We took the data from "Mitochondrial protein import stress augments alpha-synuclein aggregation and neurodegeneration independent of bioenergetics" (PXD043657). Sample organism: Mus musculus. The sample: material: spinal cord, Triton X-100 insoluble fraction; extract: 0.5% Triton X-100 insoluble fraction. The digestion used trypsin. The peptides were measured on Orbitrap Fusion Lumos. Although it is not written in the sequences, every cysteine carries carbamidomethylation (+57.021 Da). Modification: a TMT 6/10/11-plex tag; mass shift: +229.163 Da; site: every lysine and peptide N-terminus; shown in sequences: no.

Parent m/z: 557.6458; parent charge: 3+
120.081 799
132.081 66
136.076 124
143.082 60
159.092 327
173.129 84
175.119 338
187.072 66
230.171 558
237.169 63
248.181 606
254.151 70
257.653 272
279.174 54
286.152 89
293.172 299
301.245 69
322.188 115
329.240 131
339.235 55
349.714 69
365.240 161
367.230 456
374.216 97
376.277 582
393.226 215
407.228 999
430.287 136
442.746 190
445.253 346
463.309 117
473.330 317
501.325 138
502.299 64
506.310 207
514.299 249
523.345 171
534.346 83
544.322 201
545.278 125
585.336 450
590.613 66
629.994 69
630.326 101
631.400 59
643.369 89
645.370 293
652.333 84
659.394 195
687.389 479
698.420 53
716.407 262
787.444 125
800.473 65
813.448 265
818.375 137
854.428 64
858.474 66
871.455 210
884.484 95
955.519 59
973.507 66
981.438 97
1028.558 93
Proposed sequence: HFALDAAATVAAQR
Conf.: very high
Modifications: only the fixed ones; Formula: C71[13C]4H120N21[15N]O21; Calculated monoisotopic mass: 1669.9103 Da; Error: +3.2 ppm; Bonds covered: 12 of 13; Protein match: Angiomotin (Amot, Q8VHG2); Organism: Mus musculus; Neutral mass: 1669.916 Da; Stretches of unproven order: A12-Q13
Marked peaks: 175.119 is y1, 374.216 is y3, 445.253 is y4, 544.322 is y5, 645.370 is y6, 716.407 is y7, 787.444 is y8, 858.474 is y9, 973.507 is y10, 367.230 is b1, 514.299 is b2, 257.653 is b2^2, 585.336 is b3, 293.172 is b3^2, 698.420 is b4, 349.714 is b4^2, 813.448 is b5, 407.228 is b5^2, 884.484 is b6, 442.746 is b6^2, 955.519 is b7, 286.152 is y2-NH3, 339.235 is a1, 143.082 is int(AA), 187.072 is int(DA), 120.081 is F immonium, 230.171 is tag ion
Looks chimeric with: VTAGELGGNHLAFR (3+), giving 322.188 is y2, 393.226 is y3, 430.287 is b2, 501.325 is b3, 506.310 is y4, 643.369 is y5, 687.389 is b5, 800.473 is b6, 871.455 is y8, 1028.558 is b9